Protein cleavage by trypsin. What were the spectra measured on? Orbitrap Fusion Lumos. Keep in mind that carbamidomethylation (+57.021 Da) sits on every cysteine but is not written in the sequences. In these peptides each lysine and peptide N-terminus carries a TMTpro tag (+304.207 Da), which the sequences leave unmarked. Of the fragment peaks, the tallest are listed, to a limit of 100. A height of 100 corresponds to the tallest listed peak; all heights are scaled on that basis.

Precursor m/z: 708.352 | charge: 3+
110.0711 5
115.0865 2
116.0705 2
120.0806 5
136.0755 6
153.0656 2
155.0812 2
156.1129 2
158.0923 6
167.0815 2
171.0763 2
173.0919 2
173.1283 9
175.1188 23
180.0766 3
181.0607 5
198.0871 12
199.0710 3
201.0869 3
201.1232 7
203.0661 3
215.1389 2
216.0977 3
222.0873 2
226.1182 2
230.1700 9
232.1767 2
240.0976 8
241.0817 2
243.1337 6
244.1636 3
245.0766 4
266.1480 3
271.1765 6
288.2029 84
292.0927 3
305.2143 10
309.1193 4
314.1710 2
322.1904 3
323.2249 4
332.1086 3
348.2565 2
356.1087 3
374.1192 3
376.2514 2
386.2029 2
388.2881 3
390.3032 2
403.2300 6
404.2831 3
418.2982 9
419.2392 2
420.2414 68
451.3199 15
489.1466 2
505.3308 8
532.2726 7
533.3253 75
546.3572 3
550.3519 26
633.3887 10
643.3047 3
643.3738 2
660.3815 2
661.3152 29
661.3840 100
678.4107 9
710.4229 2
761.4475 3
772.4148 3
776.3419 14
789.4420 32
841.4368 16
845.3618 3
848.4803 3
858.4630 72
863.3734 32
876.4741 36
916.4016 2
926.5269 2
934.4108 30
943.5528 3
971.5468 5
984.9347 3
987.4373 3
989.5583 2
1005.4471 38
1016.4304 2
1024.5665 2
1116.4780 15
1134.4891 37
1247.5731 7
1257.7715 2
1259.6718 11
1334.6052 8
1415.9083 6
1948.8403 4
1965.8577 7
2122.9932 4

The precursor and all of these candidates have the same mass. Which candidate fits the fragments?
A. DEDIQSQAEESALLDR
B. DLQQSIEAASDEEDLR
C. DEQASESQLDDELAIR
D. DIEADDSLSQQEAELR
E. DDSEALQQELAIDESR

DLQQSIEAASDEEDLR, labeled B.

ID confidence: 0.99
Fragment annotation: 661.38 = b3+, 288.20 = y2+, 533.33 = b2+, 858.46 = b5-H2O+, 420.24 = b1+, 1005.45 = y9+, 1134.49 = y10+, 876.47 = b5+, 863.37 = y7+, 789.44 = b4+, 934.41 = y8+, 661.32 = y5+, 175.12 = y1+, 1116.48 = y10-H2O+, 776.34 = y6+, 198.09 = QS-H2O internal, 305.21 = intact tag, 633.39 = a3+, 173.13 = SI-CO internal, 505.33 = a2+, 1334.61 = y12+, 1247.57 = y11+, 532.27 = y4+, 201.12 = SI internal, 403.23 = y3+, 271.18 = y2-NH3+, 243.13 = IE internal, 158.09 = y1-NH3+, 971.55 = b6-H2O+, 245.08 = DE internal, 216.10 = QS internal, 374.12 = DEE internal, 761.45 = a4+, 643.30 = y5-H2O+, 848.48 = a5+, 203.07 = SD internal, 201.09 = EA internal, 356.11 = DEE-H2O internal, 987.44 = y9-H2O+, 772.41 = b4-NH3+, 845.36 = y7-H2O+, 332.11 = SDE internal, 173.09 = EA-CO internal, 386.20 = y3-NH3+, 215.14 = IE-CO internal, 489.15 = DEED internal, 989.56 = b6+, 314.17 = IEA internal, 916.40 = y8-H2O+, 643.37 = b3-H2O+